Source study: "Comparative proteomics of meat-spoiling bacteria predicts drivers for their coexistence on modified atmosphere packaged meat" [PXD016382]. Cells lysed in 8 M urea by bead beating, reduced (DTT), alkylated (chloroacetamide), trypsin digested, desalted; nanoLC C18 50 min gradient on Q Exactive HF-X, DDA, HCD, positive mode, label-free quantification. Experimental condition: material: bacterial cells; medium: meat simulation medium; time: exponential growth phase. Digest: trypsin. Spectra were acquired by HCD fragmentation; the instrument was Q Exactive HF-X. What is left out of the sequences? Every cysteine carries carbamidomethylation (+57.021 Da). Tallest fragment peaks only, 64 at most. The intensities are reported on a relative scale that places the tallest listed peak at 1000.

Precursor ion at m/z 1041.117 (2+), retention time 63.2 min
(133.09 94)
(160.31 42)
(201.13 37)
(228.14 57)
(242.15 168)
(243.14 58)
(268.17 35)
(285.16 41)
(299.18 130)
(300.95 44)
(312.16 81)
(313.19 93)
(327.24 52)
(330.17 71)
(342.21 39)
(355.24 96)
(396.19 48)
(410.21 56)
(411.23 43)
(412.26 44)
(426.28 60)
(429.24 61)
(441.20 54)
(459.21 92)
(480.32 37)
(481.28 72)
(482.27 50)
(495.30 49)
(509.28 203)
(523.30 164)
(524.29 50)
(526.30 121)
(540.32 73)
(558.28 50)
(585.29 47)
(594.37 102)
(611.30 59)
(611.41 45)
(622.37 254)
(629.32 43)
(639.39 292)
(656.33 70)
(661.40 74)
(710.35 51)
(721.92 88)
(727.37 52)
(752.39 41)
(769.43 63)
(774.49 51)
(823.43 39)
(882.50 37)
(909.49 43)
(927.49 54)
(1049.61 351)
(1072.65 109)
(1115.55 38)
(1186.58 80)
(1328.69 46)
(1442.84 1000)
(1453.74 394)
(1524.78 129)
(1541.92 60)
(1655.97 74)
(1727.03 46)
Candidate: AGIIANVPSSVGQLLTTQLAK (0.90)
Mods: none; Formula: C92H161N25O29; Bonds covered: 8 of 20; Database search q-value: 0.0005; Protein match: Protein translocase subunit SecY (secY, A0A1D2JVC3); Protein's organism: Brochothrix thermosphacta; Termini: one end was not made by the enzyme
Matched peaks:
m/z 661.40: y6
m/z 774.49: y7
m/z 1072.65: y10
m/z 1442.84: y14
m/z 721.92: y14++
m/z 1541.92: y15
m/z 1655.97: y16
m/z 242.15: b3
m/z 355.24: b4
m/z 426.28: b5
m/z 540.32: b6
m/z 639.39: b7
m/z 201.13: y2-NH3
m/z 523.30: b6-NH3
m/z 622.37: b7-NH3
m/z 327.24: a4
m/z 285.16: int ANV
m/z 299.18: int IAN
m/z 313.19: int QLA
m/z 412.26: int IIAN